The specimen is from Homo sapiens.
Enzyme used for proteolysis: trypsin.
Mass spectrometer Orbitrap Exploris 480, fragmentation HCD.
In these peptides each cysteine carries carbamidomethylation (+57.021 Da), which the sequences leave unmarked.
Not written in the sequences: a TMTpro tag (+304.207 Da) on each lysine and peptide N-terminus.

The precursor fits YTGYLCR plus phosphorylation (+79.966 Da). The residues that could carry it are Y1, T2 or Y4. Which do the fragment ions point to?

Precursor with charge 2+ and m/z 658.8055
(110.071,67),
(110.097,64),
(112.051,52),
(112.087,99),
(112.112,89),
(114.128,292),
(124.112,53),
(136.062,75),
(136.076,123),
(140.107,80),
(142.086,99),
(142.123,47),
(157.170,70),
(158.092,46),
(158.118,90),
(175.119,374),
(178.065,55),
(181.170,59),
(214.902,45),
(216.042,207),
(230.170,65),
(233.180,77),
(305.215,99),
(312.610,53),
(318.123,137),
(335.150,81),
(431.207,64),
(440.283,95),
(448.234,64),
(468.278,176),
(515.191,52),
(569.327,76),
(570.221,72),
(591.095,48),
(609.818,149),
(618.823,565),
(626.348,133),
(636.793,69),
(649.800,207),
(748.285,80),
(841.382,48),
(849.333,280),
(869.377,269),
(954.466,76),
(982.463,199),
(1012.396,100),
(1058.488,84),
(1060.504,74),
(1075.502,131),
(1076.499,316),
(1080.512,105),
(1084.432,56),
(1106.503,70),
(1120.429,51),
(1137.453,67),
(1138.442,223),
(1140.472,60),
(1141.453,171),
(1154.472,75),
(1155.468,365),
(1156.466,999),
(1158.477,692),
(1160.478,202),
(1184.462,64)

The residue carrying it is Y4: YTGY(ph)LCR. Y4 fits b2+ at 569.327, b3+ at 626.348 and y5+ at 748.285; the alternative, T2, fails to. Looking at b1+ at 468.278, b3+ at 626.348 and y6+ at 849.333, the match is with Y4, not with Y1.

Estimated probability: 99%
Peak assignments:
112.087  imm(R-NH3)
136.076  imm(Y)
158.092  y1-NH3+
175.119  y1+
216.042  imm(Y(ph))
305.215  tag ion
318.123  y2-NH3+
335.150  y2+
431.207  y3-NH3+
440.283  a1+
448.234  y3+
468.278  b1+
515.191  internal TGY(ph)L
569.327  b2+
609.818  prec-H3PO4++
626.348  b3+
649.800  prec-H2O++
748.285  y5+
841.382  a4+
849.333  y6+
869.377  b4+
954.466  a5+
982.463  b5+